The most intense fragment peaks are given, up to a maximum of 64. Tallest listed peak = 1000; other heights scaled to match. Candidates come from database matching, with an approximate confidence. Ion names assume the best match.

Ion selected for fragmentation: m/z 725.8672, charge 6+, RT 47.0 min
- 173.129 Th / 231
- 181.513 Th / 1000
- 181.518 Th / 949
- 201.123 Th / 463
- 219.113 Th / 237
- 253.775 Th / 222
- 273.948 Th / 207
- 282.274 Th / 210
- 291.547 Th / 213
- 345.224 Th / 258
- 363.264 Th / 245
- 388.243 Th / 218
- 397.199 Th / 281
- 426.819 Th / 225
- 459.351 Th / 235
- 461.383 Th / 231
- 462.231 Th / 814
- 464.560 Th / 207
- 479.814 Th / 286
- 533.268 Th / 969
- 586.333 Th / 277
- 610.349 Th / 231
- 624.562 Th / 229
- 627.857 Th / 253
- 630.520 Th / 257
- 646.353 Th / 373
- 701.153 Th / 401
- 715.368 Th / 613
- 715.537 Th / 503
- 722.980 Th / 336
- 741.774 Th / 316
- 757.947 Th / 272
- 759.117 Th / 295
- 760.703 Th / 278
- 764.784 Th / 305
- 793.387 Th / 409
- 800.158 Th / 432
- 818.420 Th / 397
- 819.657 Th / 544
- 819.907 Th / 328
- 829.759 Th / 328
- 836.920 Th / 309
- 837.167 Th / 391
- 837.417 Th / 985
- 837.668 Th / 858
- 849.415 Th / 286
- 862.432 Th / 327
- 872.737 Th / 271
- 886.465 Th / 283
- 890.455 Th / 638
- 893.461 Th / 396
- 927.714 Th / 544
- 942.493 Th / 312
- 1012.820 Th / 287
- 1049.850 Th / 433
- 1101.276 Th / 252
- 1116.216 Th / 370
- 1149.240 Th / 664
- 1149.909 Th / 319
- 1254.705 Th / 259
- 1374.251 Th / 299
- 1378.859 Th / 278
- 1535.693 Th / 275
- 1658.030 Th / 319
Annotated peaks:
m/z 462.231: y4
m/z 533.268: y5
m/z 646.353: y6
m/z 793.387: y7
m/z 397.199: y7(2+)
m/z 201.123: b2
m/z 1254.705: b11-H2O
m/z 627.857: b11-H2O(2+)
m/z 173.129: a2
Putative IDs:
  SLLPHMLRPINGQEPLEKEDTVREC[Carbamidomethyl]MAEAVLM[Oxidation]LAGTER: weak
Neutral mass: 4349.160 Da

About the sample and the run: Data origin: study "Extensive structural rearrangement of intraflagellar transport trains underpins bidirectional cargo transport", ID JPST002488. Material from Chlamydomonas reinhardtii was analysed. Sample conditions: strain: CC-4422 (dhc1b-3, mt+); genotype: dhc1b-3 temperature-sensitive dynein-2 heavy chain mutant; material: cilia; treatment: 34 °C for 10 hours, in situ DSSO cross-linking; medium: Tris-acetate-phosphate (TAP); extract: DSSO cross-linked peptides, size exclusion chromatography fraction; fraction: SEC B2. Enzyme: trypsin. The mass spectrometer used for acquisition was Orbitrap Eclipse.